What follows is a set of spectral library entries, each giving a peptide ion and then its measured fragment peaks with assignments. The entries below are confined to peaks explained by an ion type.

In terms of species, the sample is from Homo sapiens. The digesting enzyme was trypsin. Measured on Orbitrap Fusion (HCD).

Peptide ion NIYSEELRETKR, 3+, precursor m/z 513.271
136.075	8	imm(Y)
175.119	10	y1
200.139	37	a2
228.134	7	b2
401.748	4	y6²⁺
466.271	2	y7²⁺
507.600	2	precursor-NH3³⁺
530.793	3	y8²⁺
565.798	2	y9-NH3²⁺
574.307	26	y9²⁺
646.833	3	y10-H2O²⁺
647.328	6	y10-NH3²⁺
655.839	100	y10²⁺
672.375	2	y5-NH3
712.381	4	y11²⁺
785.454	8	y6-NH3
How sure: confident